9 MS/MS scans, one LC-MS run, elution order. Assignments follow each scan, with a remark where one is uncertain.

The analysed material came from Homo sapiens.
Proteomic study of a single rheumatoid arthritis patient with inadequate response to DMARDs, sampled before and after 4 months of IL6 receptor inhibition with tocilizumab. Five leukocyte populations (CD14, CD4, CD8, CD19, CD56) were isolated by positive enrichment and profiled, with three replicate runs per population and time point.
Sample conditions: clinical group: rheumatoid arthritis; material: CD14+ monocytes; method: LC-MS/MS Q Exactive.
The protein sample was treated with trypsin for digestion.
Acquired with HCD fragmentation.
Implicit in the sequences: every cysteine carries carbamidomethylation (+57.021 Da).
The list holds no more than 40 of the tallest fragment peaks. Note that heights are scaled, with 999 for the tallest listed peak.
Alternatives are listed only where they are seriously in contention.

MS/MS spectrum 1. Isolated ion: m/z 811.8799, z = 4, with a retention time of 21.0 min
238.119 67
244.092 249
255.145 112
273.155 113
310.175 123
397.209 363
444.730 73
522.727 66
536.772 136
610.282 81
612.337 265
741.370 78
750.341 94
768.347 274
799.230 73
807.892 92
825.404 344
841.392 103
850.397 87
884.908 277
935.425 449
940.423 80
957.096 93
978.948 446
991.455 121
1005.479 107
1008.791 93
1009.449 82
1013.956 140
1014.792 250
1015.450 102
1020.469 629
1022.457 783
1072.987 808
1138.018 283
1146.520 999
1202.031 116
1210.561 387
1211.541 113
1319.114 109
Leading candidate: GKSSSYSKQFTSSTSYNRGDSTFESKSYK (99%)
Calculated monoisotopic mass: 3243.4956 Da
Intensity explained: 77%
Taxon: Homo sapiens
Matched peaks: 255.15: b(3)-H2O, 273.16: b(3), 310.18: y(2), 397.21: y(3), 444.73: y(7)++, 610.28: b(6), 612.34: y(5), 741.37: y(6), 825.40: b(8), 841.39: y(14)++, 884.91: y(15)++, 935.43: y(16)++, 978.95: y(17)++, 991.46: y(26)+++, 1013.96: y(18)-NH3++, 1020.47: y(27)+++, 1022.46: y(18)++, 1072.99: y(19)++, 1138.02: y(20)-NH3++, 1146.52: y(20)++, 1202.03: y(21)-NH3++, 1210.56: y(21)++

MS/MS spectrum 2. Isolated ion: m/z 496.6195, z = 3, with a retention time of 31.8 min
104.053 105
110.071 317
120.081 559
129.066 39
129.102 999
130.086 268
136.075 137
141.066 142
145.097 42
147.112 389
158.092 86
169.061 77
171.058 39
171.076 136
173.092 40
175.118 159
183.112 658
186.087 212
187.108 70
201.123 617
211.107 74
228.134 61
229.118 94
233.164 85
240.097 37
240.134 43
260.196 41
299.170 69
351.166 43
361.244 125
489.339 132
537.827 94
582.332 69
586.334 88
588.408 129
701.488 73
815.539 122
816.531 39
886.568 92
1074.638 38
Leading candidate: EVANSTANLVKTIK (99%)
Calculated monoisotopic mass: 1486.8355 Da
Intensity explained: 52%
Matched peaks: 129.10: y(1)-H2O, 130.09: y(1)-NH3, 147.11: y(1), 201.12: a(2), 211.11: b(2)-H2O, 229.12: b(2), 260.20: y(2), 299.17: internal ANL, 361.24: y(3), 489.34: y(4), 537.83: y(10)++, 586.33: y(11)-NH3++, 588.41: y(5), 701.49: y(6), 815.54: y(7), 886.57: y(8), 1074.64: y(10)

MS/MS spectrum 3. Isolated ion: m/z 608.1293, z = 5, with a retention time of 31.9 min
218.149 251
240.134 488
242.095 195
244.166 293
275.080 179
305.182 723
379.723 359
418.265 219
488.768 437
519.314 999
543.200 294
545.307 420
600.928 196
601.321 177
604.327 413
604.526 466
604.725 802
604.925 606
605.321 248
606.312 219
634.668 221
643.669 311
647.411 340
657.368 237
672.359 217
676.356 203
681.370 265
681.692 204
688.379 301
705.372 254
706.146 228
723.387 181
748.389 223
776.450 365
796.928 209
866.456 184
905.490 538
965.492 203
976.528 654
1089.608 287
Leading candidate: QSACNLEKKQKKFDQLLAEEKTISAK selected as M+1 (90%)
Calculated monoisotopic mass: 3034.6121 Da
Intensity explained: 67%
Taxon: Homo sapiens
Matched peaks: 218.15: y(2), 275.08: internal CN, 305.18: y(3), 379.72: y(7)-H2O++, 418.27: y(4), 488.77: y(9)++, 519.31: y(5), 543.20: b(5)-H2O, 545.31: y(10)++, 604.33: precursor-H2O^5, 604.53: precursor-NH3^5, 604.73: precursor-NH3^5 iso1, 604.93: precursor-NH3^5 iso2, 647.41: y(6), 657.37: y(12)-NH3++, 723.39: y(13)++, 776.45: y(7), 796.93: y(14)++, 905.49: y(8), 965.49: b(16)-NH3++, 976.53: y(9), 1089.61: y(10)

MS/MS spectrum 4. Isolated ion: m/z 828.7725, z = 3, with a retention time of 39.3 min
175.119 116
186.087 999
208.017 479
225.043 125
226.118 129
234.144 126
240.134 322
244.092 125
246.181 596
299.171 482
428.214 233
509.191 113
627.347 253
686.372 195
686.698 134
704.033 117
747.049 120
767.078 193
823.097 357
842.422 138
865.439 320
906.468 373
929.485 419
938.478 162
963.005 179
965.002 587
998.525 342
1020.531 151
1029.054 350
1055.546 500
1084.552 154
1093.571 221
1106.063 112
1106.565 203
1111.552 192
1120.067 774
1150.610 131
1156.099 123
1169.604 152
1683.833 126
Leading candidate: ANLEKAKQTLENERGELANEVK (99%)
Calculated monoisotopic mass: 2483.2980 Da
Intensity explained: 73%
Taxon: Homo sapiens
Matched peaks: 186.09: b(2), 244.09: internal EN, 246.18: y(2), 299.17: b(3), 428.21: b(4), 627.35: b(6), 767.08: y(20)+++, 823.10: precursor-NH3+++, 842.42: y(8)-NH3, 865.44: y(15)++, 906.47: b(16)++, 929.49: y(16)++, 963.01: b(17)++, 965.00: y(17)++, 998.53: b(18)++, 1020.53: y(18)-NH3++, 1029.05: y(18)++, 1055.55: b(19)++, 1093.57: y(19)++, 1111.55: b(20)-NH3++, 1120.07: b(20)++, 1169.60: b(21)++

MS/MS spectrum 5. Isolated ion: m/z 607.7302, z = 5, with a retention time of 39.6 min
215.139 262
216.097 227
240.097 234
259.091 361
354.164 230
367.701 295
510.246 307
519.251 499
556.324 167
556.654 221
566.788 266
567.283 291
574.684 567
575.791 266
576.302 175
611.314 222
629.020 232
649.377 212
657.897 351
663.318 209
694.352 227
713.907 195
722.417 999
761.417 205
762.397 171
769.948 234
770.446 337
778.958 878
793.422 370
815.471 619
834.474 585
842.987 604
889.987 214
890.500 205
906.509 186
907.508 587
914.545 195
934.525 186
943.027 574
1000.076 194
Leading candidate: QKHSQAVEELAEQLEQTKRVKANLEK (90%)
Calculated monoisotopic mass: 3033.6207 Da
Intensity explained: 63%
Taxon: Homo sapiens
Matched peaks: 216.10: internal SQ, 259.09: internal EE, 510.25: b(9)-H2O++, 519.25: b(9)++, 566.79: b(10)-H2O++, 567.28: b(10)-NH3++, 575.79: b(10)++, 611.31: b(11)++, 629.02: y(16)+++, 649.38: y(11)-NH3++, 657.90: y(11)++, 663.32: b(6)-NH3, 713.91: y(12)-NH3++, 722.42: y(12)++, 769.95: y(13)-H2O++, 770.45: y(13)-NH3++, 778.96: y(13)++, 834.47: y(14)-NH3++, 842.99: y(14)++, 907.51: y(15)++, 943.03: y(16)++

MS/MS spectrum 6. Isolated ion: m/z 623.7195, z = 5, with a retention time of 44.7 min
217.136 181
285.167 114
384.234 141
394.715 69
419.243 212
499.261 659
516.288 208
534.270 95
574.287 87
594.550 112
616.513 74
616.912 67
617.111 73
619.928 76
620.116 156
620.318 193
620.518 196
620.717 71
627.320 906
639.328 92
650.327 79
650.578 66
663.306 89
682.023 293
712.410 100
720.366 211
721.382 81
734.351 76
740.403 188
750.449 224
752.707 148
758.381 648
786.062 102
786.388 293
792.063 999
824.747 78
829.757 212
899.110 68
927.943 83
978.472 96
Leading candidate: RQVDQLTNDKARVEVERDNLAEDIMR selected as M+1 (85%)
Calculated monoisotopic mass: 3112.5684 Da
Intensity explained: 72%
Taxon: Homo sapiens
Matched peaks: 285.17: b(2), 384.23: b(3), 419.24: y(3), 499.26: b(4), 534.27: y(4), 620.12: precursor-NH3^5, 620.32: precursor-NH3^5 iso1, 620.52: precursor-NH3^5 iso2, 620.72: precursor-NH3^5 iso3, 627.32: b(5), 639.33: y(16)+++, 663.31: y(5), 682.02: y(17)+++, 712.41: a(6), 720.37: y(18)+++, 734.35: y(6), 740.40: b(6), 758.38: y(19)+++, 792.06: y(20)+++, 829.76: y(21)+++, 899.11: b(23)+++

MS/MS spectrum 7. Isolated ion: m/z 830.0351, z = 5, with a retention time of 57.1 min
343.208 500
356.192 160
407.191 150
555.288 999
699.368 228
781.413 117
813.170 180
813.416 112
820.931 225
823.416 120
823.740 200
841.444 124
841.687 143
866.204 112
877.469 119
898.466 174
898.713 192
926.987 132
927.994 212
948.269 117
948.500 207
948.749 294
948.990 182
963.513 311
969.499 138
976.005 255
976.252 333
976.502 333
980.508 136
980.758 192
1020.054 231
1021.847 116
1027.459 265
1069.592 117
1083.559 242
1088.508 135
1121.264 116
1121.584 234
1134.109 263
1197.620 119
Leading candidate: NIQSLEVIGKGTHCNQVEVIATLKDGRKICLDPDAPR selected as M+1 (60%) or NIQSLEVIGKGTHCN(deam)QVEVIATLKDGRKICLDPDAPR (20%) or NIQSLEVIGKGTHCNQ(deam)VEVIATLKDGRKICLDPDAPR (10%)
Taxon: Homo sapiens
Matched peaks (top candidate): 343.21: y(3), 356.19: b(3), 555.29: y(5), 699.37: y(12)++, 820.93: y(14)++, 877.47: y(15)++, 927.99: y(16)++, 963.51: y(17)++, 1020.05: y(18)++, 1021.85: y(27)+++, 1069.59: y(19)++, 1083.56: y(29)+++, 1121.58: b(30)+++, 1134.11: y(20)++, 1197.62: b(32)+++

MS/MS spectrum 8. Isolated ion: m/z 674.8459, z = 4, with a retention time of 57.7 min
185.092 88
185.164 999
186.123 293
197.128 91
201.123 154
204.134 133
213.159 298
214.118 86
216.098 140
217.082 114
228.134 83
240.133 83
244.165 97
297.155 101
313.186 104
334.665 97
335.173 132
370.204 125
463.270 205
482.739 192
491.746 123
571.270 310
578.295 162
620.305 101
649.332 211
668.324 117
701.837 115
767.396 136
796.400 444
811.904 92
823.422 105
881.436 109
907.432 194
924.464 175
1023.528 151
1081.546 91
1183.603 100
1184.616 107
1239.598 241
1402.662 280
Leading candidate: VLPSKEEPVNTVYSEVQFADKMGK selected as M+1 (90%)
Calculated monoisotopic mass: 2694.3575 Da
Intensity explained: 78%
Taxon: Homo sapiens
Matched peaks: 185.09: internal PS, 185.16: a(2), 186.12: y(2)-H2O, 197.13: internal PV, 201.12: internal TV, 204.13: y(2), 213.16: b(2), 214.12: internal VN, 216.10: internal NT, 217.08: internal SE, 228.13: internal VQ, 313.19: internal PSK, 335.17: y(3), 463.27: y(4), 571.27: internal PSKEE, 578.30: y(5), 620.31: y(11)++, 649.33: y(6), 668.32: internal PSKEEP, 701.84: y(12)++, 796.40: y(7), 907.43: y(8)-NH3, 924.46: y(8), 1023.53: y(9), 1239.60: y(11), 1402.66: y(12)

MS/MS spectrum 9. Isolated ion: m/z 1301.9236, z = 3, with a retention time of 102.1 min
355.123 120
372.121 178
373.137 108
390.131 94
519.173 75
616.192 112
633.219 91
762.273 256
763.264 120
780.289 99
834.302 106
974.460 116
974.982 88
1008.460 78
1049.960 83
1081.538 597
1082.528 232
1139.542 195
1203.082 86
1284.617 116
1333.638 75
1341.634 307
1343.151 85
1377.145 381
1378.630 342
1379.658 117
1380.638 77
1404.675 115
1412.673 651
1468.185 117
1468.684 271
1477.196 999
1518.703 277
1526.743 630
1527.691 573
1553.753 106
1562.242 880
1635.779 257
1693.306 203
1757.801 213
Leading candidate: EMEENFAVEAANYQDTIGRLQDEIQNMKEEMAR selected as M+1 (90%)
Calculated monoisotopic mass: 3901.7557 Da
Intensity explained: 76%
Taxon: Homo sapiens
Matched peaks: 355.12: internal EEN-H2O, 372.12: b(3)-H2O, 373.14: internal EEN, 390.13: b(3), 519.17: b(4), 616.19: b(5)-NH3, 633.22: b(5), 762.27: b(6)-H2O, 763.26: b(6)-NH3, 780.29: b(6), 834.30: b(7)-NH3, 974.46: y(16)++, 1008.46: y(8), 1081.54: y(18)++, 1203.08: y(20)++, 1284.62: y(21)++, 1341.63: y(22)++, 1377.15: y(23)++, 1378.63: y(11), 1412.67: y(24)++, 1468.19: y(25)-H2O++, 1468.68: y(25)-NH3++, 1477.20: y(25)++, 1526.74: y(26)++, 1553.75: y(27)-NH3++, 1562.24: y(27)++, 1635.78: y(28)++